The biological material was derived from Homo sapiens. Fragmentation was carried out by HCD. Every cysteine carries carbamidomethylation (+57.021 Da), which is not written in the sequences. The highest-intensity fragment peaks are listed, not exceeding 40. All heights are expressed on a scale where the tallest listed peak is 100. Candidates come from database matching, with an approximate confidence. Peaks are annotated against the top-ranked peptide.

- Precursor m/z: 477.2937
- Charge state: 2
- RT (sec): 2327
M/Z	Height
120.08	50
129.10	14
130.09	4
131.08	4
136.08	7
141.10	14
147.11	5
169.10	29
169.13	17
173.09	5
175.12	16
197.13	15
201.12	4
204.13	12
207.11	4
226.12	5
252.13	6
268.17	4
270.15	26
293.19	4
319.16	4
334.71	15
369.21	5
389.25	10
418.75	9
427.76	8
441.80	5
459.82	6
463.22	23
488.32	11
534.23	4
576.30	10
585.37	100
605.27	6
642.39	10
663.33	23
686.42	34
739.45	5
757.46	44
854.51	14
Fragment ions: y1 +R at 175.12, y3 +LT at 389.25, y4 +V at 488.32, y5 +P at 585.37, y5^2 at 293.19, y6 +T at 686.42, y7 +A at 757.46, y8 +P at 854.51, y8^2 at 427.76, b2 +VP at 197.13, b3 +A at 268.17, b4 +T at 369.21, y6-H2O^2 at 334.71, y7-H2O at 739.45, y8-H2O^2 at 418.75, a2 at 169.13, int(PA-CO) at 141.10, int(PA) at 169.10, int(AT) at 173.09, int(PAT-H2O) at 252.13, int(PAT) at 270.15
Top hit: VPATPVLTR
Posterior probability: 0.99
Runners-up: n/a
Mods: none | Elemental formula: C43H76N12O12 | Monoisotopic mass: 952.5706 Da | Matched intensity: 66% | Source protein: Coiled-coil domain-containing protein 120 (CCDC120, Q96HB5) | Position in protein: 303-311 | Measured neutral mass: 952.573 Da | Stretches of unproven order: L7-T8